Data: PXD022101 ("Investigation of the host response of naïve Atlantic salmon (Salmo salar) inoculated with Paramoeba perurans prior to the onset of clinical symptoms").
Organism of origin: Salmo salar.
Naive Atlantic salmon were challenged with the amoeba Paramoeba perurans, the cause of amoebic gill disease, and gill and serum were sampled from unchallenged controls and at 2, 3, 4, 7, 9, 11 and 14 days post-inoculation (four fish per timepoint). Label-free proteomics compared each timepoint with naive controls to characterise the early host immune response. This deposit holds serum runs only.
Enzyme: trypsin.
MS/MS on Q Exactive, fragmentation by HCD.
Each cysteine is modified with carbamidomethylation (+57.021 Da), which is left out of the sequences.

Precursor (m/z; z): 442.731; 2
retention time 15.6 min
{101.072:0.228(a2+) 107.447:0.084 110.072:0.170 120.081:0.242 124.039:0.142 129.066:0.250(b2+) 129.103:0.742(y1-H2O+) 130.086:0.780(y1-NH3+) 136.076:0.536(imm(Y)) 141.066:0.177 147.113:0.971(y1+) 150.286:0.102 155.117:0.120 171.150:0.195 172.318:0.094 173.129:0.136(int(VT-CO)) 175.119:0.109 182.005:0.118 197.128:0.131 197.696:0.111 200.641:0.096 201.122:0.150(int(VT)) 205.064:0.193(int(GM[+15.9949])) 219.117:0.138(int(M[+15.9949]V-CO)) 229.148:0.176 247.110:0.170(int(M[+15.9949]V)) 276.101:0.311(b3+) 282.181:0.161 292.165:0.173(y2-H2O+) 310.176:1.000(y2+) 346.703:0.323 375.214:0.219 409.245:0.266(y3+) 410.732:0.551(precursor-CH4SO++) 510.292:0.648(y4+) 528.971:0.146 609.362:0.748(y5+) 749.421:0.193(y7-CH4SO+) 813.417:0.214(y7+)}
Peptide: AGM[+15.9949]VTVYK
Est. probability: 99%
Elemental formula: C39H65N9O12S
Share of listed intensity explained: 74%
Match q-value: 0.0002
From protein: ferroxidase (cp, A0A1S3KL83)
Taxon: Salmo salar
Observed mass: 883.447 Da
Order taken from the database: none